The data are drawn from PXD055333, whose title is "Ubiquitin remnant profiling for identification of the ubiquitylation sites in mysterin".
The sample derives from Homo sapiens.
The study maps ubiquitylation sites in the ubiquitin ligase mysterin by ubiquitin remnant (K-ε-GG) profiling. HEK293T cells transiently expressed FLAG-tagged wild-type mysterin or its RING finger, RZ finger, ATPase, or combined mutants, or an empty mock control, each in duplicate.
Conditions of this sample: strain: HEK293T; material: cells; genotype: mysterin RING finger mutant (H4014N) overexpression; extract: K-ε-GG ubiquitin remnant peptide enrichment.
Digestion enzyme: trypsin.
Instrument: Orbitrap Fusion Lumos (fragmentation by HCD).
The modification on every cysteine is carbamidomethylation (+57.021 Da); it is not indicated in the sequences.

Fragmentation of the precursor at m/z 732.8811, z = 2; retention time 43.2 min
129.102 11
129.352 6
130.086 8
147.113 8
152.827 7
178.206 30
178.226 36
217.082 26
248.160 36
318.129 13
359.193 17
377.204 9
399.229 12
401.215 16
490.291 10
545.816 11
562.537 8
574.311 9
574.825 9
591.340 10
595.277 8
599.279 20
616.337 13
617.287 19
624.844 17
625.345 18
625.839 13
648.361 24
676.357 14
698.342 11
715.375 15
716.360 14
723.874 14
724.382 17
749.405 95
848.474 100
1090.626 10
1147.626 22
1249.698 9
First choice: TDTGK[GG]VTGTLETK, high
Modifications: a diglycine remnant of ubiquitin on K5
Formula: C60H105N17O25
Calculated monoisotopic mass: 1463.7468 Da
Error: +0.6 ppm
Matched intensity: 77%
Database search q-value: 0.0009
Protein match: Non-selective voltage-gated ion channel VDAC2 (VDAC2, P45880)
Protein's organism: Homo sapiens
Precursor neutral mass: 1463.748 Da
Cleavage: one end was not made by the enzyme
Order not fixed by the main ion series: T1-D2
Peak identities: y1 147.113, y2 248.160, y3 377.204, y4 490.291, y5 591.340, y6 648.361, y7 749.405, y8 848.474, y9 1090.626, y9 2+ 545.816, y10 1147.626, y10 2+ 574.311, y11 2+ 624.844, b2 217.082, b3 318.129, b5 617.287, b6 716.360, y1-H2O 129.102, y1-NH3 130.086, y3-H2O 359.193, y11-NH3 2+ 616.337, b5-H2O 599.279, b6-H2O 698.342, parent-H2O 2+ 723.874, parent-NH3 2+ 724.382, int(TGK[GG]) 401.215, y11 2+ M+1 625.345